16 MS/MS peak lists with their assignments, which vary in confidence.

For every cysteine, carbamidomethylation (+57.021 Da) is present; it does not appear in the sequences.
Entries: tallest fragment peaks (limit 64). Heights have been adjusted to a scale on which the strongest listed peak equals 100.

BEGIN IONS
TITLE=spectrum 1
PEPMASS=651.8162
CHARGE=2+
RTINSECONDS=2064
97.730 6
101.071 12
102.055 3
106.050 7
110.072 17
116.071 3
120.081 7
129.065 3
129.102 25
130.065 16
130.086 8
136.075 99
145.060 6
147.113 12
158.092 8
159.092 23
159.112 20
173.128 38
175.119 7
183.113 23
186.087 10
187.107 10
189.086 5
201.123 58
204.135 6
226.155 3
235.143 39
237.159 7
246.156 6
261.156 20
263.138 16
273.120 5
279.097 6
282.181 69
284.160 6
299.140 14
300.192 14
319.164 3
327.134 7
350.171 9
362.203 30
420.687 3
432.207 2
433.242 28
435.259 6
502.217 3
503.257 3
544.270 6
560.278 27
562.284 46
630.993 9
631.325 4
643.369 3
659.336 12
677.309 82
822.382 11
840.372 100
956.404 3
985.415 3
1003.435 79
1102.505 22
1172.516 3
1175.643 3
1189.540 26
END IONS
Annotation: none
Proposed peptide: unassigned
Measured neutral mass: 1301.618 Da

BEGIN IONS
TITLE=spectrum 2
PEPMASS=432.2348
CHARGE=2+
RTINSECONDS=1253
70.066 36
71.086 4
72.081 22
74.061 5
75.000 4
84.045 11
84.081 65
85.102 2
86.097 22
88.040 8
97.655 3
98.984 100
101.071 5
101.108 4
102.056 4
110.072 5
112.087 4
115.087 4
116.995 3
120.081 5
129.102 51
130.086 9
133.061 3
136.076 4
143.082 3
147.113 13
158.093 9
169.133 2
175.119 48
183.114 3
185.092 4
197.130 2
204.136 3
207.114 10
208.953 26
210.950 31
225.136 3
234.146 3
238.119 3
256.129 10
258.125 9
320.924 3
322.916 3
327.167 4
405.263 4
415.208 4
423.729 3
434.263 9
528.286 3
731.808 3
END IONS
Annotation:
| m/z | ion |
|---|---|
| 84.081 | immonium K-NH3 |
| 86.097 | immonium L/I |
| 88.040 | immonium D |
| 101.108 | a1 |
| 129.102 | y1-H2O |
| 130.086 | y1-NH3 |
| 147.113 | y1 |
| 234.146 | y2 |
| 423.729 | prec-NH3++ |
| 434.263 | y4 |
Proposed peptide: KDWSLSK
Match probability: 0.35
Measured neutral mass: 862.455 Da

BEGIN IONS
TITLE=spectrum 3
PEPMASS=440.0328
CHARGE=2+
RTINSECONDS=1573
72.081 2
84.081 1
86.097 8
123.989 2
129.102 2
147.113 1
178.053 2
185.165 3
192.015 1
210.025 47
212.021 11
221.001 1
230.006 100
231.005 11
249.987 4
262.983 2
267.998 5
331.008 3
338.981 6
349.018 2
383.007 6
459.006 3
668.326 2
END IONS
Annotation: none
Proposed peptide: unknown
Measured neutral mass: 878.051 Da

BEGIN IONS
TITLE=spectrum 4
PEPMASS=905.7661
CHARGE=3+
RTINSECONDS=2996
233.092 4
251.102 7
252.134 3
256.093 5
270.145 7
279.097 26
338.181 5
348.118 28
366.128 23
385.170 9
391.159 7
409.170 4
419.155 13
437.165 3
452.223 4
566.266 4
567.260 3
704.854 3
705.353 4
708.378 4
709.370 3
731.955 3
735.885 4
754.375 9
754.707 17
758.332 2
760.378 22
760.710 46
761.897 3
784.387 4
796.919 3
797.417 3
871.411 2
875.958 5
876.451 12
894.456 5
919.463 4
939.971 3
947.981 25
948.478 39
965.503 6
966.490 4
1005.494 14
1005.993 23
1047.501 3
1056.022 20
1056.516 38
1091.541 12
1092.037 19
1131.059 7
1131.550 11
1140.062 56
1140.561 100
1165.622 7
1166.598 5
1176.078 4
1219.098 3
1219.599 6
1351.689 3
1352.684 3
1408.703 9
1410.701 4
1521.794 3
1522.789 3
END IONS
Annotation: none
Proposed peptide: none found
Measured neutral mass: 2714.276 Da

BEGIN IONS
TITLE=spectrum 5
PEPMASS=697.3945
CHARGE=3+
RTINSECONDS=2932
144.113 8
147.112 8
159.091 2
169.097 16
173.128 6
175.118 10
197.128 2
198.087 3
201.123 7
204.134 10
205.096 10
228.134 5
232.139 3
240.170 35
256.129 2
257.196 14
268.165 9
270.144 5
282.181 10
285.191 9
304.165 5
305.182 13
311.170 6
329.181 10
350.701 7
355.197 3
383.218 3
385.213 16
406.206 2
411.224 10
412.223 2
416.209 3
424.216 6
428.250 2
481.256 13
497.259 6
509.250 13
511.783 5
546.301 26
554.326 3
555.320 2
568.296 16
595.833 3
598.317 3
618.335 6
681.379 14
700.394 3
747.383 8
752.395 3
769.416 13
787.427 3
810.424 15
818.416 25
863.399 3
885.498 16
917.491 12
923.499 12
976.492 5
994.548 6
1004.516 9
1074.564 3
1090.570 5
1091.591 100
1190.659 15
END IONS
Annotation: none
Proposed peptide: unknown
Measured neutral mass: 2089.162 Da

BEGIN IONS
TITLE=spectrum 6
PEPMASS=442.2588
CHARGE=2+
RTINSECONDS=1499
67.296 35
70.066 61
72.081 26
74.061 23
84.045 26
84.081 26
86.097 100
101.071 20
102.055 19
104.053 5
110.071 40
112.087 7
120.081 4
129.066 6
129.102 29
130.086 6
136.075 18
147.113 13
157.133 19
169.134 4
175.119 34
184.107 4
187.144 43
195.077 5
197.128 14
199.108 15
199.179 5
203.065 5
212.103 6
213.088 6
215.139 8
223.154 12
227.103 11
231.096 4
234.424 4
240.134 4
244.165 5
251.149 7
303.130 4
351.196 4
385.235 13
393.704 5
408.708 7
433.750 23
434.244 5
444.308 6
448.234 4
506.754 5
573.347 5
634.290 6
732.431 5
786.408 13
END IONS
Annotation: none
Proposed peptide: not identified
Measured neutral mass: 882.503 Da

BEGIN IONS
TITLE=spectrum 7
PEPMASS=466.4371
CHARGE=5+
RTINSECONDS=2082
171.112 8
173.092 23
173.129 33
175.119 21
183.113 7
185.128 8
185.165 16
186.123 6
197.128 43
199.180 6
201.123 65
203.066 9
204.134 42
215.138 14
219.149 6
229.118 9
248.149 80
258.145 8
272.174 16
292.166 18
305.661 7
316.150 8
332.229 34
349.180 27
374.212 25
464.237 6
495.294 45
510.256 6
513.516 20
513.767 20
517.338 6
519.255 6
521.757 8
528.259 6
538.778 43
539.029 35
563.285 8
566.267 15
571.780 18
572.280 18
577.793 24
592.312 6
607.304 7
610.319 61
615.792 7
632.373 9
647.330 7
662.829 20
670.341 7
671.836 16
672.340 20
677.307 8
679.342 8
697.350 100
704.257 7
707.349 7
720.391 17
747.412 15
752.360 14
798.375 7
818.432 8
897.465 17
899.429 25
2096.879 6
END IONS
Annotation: none
Proposed peptide: not identified
Measured neutral mass: 2327.149 Da

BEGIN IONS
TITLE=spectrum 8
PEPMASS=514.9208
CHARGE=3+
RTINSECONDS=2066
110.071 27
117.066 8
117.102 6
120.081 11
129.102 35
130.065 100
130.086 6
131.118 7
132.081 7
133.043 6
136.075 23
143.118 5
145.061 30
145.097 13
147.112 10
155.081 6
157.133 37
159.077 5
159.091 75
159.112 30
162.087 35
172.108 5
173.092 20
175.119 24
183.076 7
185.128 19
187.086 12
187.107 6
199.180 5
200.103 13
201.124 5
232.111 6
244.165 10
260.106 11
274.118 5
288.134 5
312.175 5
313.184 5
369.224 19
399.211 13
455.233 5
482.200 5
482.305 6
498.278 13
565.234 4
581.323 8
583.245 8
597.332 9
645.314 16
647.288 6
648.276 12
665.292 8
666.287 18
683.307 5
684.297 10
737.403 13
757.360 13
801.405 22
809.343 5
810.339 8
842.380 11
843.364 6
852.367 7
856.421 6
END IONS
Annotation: none
Proposed peptide: unidentified
Measured neutral mass: 1541.741 Da

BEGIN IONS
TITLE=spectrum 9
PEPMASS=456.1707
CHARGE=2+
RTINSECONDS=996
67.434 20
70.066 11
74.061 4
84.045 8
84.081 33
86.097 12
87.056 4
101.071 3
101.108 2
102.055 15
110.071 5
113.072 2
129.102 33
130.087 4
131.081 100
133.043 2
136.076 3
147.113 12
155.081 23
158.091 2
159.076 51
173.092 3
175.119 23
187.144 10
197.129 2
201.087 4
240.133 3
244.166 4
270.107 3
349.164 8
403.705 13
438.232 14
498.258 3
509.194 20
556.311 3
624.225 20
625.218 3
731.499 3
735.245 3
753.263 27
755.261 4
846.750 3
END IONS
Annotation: none
Proposed peptide: unknown
Measured neutral mass: 910.327 Da

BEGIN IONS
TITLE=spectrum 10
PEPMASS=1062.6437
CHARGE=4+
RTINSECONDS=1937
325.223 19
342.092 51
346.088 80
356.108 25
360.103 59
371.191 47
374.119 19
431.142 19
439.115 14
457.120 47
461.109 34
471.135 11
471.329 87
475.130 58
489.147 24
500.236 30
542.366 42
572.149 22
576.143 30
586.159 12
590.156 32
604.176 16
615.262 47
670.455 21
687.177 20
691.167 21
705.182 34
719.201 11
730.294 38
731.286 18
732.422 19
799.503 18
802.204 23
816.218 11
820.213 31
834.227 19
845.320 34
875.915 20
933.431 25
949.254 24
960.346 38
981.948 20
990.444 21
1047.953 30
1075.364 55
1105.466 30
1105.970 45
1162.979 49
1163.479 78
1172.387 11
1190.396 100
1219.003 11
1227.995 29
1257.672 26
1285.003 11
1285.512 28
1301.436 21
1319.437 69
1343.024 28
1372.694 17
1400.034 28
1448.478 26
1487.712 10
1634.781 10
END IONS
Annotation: none
Proposed peptide: not identified
Measured neutral mass: 4246.546 Da

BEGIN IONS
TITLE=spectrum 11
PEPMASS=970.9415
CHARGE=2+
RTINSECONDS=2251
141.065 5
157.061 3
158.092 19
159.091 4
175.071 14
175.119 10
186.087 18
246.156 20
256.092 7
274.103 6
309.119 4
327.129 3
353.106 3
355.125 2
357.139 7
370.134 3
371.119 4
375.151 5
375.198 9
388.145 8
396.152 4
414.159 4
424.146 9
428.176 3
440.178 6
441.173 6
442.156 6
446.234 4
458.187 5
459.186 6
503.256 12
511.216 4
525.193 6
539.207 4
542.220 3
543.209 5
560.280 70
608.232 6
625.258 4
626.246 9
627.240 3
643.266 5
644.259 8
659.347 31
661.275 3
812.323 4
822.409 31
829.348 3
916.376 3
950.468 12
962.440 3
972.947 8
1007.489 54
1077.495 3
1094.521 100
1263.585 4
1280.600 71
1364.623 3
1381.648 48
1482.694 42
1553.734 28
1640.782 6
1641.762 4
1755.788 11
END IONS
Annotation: none
Proposed peptide: no confident match
Measured neutral mass: 1939.868 Da

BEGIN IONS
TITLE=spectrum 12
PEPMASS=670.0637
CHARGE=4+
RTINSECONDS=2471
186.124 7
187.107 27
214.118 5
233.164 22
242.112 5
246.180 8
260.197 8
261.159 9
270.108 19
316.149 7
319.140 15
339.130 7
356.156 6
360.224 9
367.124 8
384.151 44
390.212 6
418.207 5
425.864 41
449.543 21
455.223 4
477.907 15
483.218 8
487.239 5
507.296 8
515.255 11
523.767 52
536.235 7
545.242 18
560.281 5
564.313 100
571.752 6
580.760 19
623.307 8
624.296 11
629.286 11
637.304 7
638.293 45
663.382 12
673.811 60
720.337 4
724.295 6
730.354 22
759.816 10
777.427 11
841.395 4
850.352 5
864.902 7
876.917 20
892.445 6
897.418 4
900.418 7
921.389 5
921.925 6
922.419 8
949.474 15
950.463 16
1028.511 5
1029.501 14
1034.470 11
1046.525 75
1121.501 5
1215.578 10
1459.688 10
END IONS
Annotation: none
Proposed peptide: unknown
Measured neutral mass: 2676.226 Da

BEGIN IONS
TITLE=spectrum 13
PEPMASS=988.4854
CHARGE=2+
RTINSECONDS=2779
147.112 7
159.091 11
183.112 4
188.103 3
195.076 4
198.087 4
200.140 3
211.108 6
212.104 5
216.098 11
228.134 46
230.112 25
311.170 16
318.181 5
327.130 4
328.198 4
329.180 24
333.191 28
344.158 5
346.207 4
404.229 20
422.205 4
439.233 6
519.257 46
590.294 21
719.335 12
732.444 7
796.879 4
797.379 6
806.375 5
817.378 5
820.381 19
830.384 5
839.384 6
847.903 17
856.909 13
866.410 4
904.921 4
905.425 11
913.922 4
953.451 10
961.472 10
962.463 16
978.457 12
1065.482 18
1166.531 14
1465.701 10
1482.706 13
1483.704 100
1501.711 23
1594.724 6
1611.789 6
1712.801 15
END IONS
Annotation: none
Proposed peptide: unidentified
Measured neutral mass: 1974.956 Da

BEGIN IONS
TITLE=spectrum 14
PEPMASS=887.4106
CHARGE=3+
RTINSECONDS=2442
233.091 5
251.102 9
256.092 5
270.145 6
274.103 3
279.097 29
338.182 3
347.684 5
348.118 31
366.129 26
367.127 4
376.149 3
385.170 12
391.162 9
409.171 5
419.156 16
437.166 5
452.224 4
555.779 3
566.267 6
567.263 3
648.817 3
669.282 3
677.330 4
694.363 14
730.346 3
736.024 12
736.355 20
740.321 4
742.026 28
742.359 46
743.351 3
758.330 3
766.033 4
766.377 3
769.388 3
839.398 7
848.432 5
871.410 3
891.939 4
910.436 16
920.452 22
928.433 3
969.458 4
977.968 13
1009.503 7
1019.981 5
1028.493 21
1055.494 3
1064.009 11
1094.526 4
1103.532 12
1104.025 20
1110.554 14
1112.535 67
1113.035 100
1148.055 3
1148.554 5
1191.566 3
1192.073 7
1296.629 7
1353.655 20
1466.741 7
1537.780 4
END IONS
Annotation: none
Proposed peptide: no peptide assigned
Measured neutral mass: 2659.210 Da

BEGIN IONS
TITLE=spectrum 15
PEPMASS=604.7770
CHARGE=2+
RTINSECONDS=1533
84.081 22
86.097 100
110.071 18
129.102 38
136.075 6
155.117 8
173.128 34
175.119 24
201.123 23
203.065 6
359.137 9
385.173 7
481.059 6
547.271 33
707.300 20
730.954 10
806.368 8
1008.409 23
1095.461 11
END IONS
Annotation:
| m/z | ion |
|---|---|
| 84.081 | immonium K-NH3 |
| 86.097 | immonium L/I |
| 129.102 | y1-H2O |
| 173.128 | a2 |
| 201.123 | b2 |
| 203.065 | SD internal |
| 359.137 | CPT internal |
| 385.173 | b4-H2O |
| 547.271 | y5 |
| 707.300 | y6 |
| 806.368 | y7 |
| 1095.461 | y10 |
Proposed peptide: LSSDVCPTSDK
Match probability: 0.98
Source protein: Cation-independent mannose-6-phosphate receptor (IGF2R, P11717); Protein's organism: Homo sapiens; Measured neutral mass: 1207.539 Da; Order not fixed by the main ion series: S3-D4, P7-K11

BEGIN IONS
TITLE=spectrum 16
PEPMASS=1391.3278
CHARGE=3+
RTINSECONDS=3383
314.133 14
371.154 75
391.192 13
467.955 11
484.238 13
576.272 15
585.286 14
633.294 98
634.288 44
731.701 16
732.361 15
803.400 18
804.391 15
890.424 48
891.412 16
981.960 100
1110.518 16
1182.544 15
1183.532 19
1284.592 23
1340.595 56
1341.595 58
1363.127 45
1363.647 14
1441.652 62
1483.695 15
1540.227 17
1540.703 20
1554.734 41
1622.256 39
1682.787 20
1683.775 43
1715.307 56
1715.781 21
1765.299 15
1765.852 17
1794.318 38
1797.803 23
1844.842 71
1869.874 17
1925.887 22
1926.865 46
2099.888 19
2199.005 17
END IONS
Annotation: none
Proposed peptide: unassigned
Measured neutral mass: 4170.962 Da

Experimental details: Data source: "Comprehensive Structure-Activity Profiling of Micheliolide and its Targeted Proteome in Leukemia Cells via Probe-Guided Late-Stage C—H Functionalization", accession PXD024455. The sample was taken from Homo sapiens. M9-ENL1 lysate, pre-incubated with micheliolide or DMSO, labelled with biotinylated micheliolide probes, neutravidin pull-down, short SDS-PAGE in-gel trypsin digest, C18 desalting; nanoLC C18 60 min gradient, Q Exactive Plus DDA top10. Sample details: strain: M9-ENL1; material: cell lysate; extract: neutravidin pull-down with biotinylated micheliolide probe. Digest: trypsin. Data were collected with HCD fragmentation on Q Exactive Plus.